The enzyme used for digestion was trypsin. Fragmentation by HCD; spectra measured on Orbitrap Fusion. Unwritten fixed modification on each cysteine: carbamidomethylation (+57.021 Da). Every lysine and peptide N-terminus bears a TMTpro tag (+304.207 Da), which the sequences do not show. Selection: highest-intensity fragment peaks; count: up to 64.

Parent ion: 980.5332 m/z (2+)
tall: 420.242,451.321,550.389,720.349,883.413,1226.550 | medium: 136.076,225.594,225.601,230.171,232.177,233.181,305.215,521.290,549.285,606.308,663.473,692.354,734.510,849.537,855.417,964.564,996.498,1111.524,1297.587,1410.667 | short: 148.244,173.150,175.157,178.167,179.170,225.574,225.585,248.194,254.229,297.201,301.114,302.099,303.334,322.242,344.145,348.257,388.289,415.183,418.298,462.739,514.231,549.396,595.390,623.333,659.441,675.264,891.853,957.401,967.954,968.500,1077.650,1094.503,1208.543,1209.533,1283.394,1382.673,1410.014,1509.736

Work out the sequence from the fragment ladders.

Charge 2+ and m/z 980.5332 put the neutral mass of the precursor at 1959.052 Da.

Starting from water plus a proton (19.018), the y series reads from the C-terminus:
y1 451.321: +432.303 = K(+304.21)
y2 550.389: +99.068 = V
y3 663.473: +113.084 = L/I
y4 734.510: +71.037 = A
y5 849.537: +115.027 = D
y6 964.564: +115.027 = D
y7 1077.650: +113.086 = L/I
Subtracting the last y ion from MH+: 882.41 = unidentified residues

b ladder (N-terminus first), start = proton (1.007):
b1 420.242: +419.235 = D with the terminal +304.21
b2 549.285: +129.043 = E
b3 606.308: +57.023 = G
b4 720.349: +114.041 = N
b5 883.413: +163.064 = Y
b6 996.498: +113.085 = L/I
b7 1111.524: +115.026 = D
b8 1226.550: +115.026 = D
b9 1297.587: +71.037 = A
b10 1410.667: +113.080 = L/I
b11 1509.736: +99.069 = V
What remains between the final b ion and the whole peptide (MH+, less water)? 432.31 = K(+304.21)

So the match is DEGNYLDDALVK, and its mass works out to 1959.045 Da. The steps do not tell L from I, so the letters chosen there are not shown by the ladders.

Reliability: confident, 99%
Matched peaks:
y1	451.321
y2	550.389
y3	663.473
y4	734.510
y5	849.537
y6	964.564
y7	1077.650
b1	420.242
b2	549.285
b3	606.308
b4	720.349
b5	883.413
b6	996.498
b7	1111.524
b8	1226.550
b9	1297.587
b10	1410.667
b11	1509.736
b7-NH3	1094.503
b8-H2O	1208.543
b8-NH3	1209.533
a2	521.290
a4	692.354
a5	855.417
a6	968.500
a10	1382.673
internal-EGN	301.114
internal-DDA	302.099
internal-LDD	344.145
internal-LDDA	415.183
immonium Y	136.076
whole tag	305.215